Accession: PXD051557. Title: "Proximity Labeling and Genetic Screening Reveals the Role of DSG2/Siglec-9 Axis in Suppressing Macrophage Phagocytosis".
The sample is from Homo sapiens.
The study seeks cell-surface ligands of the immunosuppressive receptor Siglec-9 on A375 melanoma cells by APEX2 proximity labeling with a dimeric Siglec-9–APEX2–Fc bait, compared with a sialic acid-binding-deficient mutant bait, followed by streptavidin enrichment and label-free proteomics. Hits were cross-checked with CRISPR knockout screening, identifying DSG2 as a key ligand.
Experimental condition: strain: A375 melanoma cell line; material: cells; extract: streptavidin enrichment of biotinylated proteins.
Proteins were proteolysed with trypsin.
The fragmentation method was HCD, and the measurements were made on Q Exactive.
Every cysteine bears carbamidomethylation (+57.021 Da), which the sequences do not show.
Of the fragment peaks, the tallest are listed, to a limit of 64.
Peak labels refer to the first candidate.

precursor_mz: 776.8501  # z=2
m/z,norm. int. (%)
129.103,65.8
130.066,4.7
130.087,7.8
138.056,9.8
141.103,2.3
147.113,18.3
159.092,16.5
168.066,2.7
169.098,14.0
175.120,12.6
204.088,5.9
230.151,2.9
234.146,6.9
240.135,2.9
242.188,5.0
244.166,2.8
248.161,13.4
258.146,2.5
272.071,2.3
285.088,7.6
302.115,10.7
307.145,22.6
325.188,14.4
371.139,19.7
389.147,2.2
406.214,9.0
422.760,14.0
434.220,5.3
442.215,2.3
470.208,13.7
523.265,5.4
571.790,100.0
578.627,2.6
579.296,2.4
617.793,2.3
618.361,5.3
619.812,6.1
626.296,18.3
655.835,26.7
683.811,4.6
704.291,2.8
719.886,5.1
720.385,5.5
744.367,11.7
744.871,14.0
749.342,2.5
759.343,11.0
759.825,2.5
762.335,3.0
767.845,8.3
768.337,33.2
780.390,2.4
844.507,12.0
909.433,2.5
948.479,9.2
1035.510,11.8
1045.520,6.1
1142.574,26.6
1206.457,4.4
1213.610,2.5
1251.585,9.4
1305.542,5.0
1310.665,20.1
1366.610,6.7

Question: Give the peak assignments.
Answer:
ion	m/z
y1-H2O	129.103
p-NH3^2	768.337
b3-H2O	371.139
y11^2	626.296
y1	147.113
W immonium	159.092
y2	248.161
y9	1035.510
b2	302.115
y11	1251.585
y8	948.479
p-H2O^2	767.845
y1-NH3	130.087
y12	1366.610
y5	618.361
b11	1305.542
y12^2	683.811
y2-H2O	230.151
b3	389.147

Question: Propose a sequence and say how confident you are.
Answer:
#1 WDSESNSERDVTK - 0.99